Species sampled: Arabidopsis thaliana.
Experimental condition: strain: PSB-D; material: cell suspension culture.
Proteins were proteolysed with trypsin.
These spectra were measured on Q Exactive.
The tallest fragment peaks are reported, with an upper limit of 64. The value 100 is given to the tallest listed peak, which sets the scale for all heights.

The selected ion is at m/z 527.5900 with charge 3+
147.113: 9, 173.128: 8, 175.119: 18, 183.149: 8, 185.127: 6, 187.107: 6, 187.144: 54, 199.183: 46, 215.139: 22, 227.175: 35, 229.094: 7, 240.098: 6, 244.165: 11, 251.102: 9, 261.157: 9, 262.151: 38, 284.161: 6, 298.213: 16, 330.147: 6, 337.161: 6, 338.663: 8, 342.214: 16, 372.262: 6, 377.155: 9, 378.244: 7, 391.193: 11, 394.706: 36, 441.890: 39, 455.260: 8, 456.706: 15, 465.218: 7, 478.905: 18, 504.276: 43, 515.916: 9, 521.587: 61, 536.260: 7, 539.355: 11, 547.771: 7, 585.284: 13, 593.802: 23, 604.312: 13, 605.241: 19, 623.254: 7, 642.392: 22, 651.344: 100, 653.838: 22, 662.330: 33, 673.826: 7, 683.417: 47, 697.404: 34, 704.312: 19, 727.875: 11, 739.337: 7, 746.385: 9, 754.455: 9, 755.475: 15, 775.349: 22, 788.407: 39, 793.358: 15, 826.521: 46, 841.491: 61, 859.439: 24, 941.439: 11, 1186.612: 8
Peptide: EQHNNVAHFLESR
How sure: 99%
PTMs: none
Formula: C67H101N23O22
Mass error: -0.6 ppm
Backbone bonds with an ion: 10 of 12
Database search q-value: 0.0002
Residues the ladder does not order: E1-Q2
Fragment annotation: 175.119 (y1), 262.151 (y2), 391.193 (y3), 504.276 (y4), 651.344 (y5), 788.407 (y6), 394.706 (y6^2+), 859.439 (y7), 593.802 (y10^2+), 662.330 (y11^2+), 441.890 (y11^3+), 623.254 (b5), 793.358 (b7), 585.284 (y10-NH3^2+), 240.098 (b2-H2O), 377.155 (b3-H2O), 605.241 (b5-H2O), 704.312 (b6-H2O), 775.349 (b7-H2O), 456.706 (b8-H2O^2+), 521.587 (parent-H2O^3+), 229.094 (NN internal), 465.218 (HNNV internal)